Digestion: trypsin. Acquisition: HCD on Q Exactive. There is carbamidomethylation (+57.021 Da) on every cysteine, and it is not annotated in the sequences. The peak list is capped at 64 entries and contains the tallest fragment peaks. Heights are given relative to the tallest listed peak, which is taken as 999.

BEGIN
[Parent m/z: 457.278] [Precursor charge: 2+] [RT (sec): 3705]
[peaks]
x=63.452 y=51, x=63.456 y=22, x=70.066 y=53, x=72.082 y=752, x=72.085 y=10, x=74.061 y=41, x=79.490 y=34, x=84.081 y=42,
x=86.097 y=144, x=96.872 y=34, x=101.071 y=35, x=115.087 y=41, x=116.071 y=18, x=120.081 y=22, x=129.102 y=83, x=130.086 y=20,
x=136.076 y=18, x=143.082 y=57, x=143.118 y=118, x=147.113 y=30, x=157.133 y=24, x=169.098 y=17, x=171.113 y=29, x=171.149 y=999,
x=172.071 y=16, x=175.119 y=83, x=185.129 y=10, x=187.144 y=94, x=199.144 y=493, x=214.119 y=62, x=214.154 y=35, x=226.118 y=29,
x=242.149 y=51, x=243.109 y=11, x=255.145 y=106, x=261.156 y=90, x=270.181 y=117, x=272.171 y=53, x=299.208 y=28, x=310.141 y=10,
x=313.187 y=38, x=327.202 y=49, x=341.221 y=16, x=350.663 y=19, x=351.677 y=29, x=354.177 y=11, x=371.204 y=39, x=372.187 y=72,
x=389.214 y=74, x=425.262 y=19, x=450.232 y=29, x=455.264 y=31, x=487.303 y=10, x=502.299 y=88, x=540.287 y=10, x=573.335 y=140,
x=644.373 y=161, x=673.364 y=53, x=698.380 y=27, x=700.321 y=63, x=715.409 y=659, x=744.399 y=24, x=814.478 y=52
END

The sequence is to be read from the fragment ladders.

Since the precursor at m/z 457.278 has charge 2+, its neutral mass is 912.541 Da.

y ladder, read from the C-terminal end, beginning with water plus a proton (19.018):
y1 147.113: +128.095 = K
y2 261.156: +114.043 = N
y3 389.214: +128.058 = Q
y4 502.299: +113.085 = L/I
y5 573.335: +71.036 = A
y6 644.373: +71.038 = A
y7 715.409: +71.036 = A
y8 814.478: +99.069 = V
Going from the last y ion to the whole peptide (MH+): 99.07 = V

b series from the N-terminal end, starting value H+ (1.007):
b2 199.144: +198.137 = maybe V + V
b3 270.181: +71.037 = A
b4 341.221: +71.040 = A

So the match is VVAAALQNK, and its mass works out to 912.539 Da. The mass differences alone cannot distinguish L from I.

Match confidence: very strong, 99%
Fragment assignments: {"imm. V": 72.08, "imm. K-NH3": 84.08, "imm. L/I": 86.10, "imm. Q": 101.07, "internal AA-CO": 115.09, "y1-H2O+": 129.10, "y1-NH3+": 130.09, "internal AA": 143.08, "internal VA-CO": 143.12, "y1+": 147.11, "internal AL-CO": 157.13, "internal VA": 171.11, "a2+": 171.15, "internal AL": 185.13, "b2+": 199.14, "internal AAA": 214.12, "internal LQ-CO": 214.15, "internal LQ": 242.15, "internal QN": 243.11, "y2+": 261.16, "b3+": 270.18, "internal ALQ": 313.19, "internal AAAL": 327.20, "b4+": 341.22, "y3-H2O+": 371.20, "y3-NH3+": 372.19, "y3+": 389.21, "y4+": 502.30, "y5+": 573.34, "y6+": 644.37, "y7-NH3+": 698.38, "y7+": 715.41, "y8+": 814.48}